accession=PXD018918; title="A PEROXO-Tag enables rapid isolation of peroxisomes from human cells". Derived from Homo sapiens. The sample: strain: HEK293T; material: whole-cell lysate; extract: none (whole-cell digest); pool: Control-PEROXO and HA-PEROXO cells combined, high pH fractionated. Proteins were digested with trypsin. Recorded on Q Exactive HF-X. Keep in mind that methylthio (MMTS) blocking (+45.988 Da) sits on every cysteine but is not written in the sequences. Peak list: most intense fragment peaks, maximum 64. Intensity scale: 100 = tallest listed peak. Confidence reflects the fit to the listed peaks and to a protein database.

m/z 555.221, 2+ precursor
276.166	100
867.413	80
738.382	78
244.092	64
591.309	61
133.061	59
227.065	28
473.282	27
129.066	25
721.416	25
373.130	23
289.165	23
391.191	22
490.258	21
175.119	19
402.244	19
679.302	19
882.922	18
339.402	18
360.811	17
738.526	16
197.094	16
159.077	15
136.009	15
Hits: {"EADDGCALGGR": "90%"}
Formula: C41H68N14O18S2 | Theoretical neutral mass: 1108.4277 Da | Share of listed intensity explained: 13% | From protein: Pentatricopeptide repeat-containing protein 1, mitochondrial (PTCD1, O75127) | Residues: 690-700 | Taxon: Homo sapiens
Fragment assignments: y1 at 175.119 | y3 at 289.165 | y4 at 402.244 | y5 at 473.282 | y7 at 679.302